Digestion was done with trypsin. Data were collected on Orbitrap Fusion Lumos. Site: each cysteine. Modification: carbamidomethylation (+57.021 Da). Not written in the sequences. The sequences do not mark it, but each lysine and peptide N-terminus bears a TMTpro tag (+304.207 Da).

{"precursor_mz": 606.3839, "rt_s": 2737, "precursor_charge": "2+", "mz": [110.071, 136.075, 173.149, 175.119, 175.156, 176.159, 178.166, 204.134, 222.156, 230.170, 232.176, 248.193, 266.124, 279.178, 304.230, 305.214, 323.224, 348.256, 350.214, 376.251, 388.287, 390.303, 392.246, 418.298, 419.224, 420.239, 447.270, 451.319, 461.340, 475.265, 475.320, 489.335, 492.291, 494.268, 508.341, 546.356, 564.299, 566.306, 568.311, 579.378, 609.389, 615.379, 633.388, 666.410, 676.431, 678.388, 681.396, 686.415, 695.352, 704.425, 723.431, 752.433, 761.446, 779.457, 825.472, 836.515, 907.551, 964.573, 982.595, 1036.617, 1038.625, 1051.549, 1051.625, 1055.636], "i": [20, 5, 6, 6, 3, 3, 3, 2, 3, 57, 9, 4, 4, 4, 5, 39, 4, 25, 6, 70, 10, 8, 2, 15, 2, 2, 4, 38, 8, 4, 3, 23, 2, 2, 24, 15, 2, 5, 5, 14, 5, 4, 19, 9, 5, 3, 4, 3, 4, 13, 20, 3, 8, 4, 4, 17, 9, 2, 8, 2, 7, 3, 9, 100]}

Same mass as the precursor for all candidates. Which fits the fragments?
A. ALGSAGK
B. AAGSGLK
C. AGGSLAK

A, peptide ALGSAGK. Counting the matched b and y ions gives 12 for A, 4 for B and 4 for C.

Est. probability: 99%
Peak identities: 305.214 = intact tag, 348.256 = a1, 376.251 = b1, 451.319 = y1, 461.340 = a2, 489.335 = b2, 508.341 = y2, 546.356 = b3, 579.378 = y3, 615.379 = b4-H2O, 633.388 = b4, 666.410 = y4, 676.431 = a5, 686.415 = b5-H2O, 704.425 = b5, 723.431 = y5, 761.446 = b6, 836.515 = y6